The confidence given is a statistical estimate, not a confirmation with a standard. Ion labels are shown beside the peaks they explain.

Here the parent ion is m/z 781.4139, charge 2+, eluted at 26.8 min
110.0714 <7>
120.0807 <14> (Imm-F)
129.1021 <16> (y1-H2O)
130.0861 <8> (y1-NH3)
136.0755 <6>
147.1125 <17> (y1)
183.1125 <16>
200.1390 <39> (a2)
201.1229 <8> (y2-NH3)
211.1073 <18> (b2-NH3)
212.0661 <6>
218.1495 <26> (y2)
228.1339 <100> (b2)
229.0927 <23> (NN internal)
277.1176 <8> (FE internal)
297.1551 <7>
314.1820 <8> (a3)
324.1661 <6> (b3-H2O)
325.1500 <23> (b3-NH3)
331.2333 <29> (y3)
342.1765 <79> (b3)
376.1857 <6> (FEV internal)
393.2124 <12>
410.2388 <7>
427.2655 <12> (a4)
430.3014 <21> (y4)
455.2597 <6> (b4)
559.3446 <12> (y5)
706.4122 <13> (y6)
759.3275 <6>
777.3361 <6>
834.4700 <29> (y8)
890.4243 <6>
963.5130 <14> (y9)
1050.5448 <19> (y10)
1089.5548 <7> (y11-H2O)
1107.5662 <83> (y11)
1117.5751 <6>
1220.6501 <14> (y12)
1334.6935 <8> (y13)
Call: LNNLGSEGAFEVLAK 0.99
Monoisotopic mass: 1560.8148 Da | Precursor mass error: -1.0 ppm | Intensity explained: 89% | Bond coverage: 12 of 14 | Observed mass: 1560.813 Da

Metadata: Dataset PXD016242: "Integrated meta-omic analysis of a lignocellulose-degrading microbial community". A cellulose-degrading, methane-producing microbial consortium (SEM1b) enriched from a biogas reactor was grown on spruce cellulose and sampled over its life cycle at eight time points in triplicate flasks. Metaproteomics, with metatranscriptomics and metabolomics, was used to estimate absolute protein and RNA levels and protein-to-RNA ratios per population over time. Proteins were subjected to digestion with trypsin. Instrument: Q Exactive (fragmentation by HCD).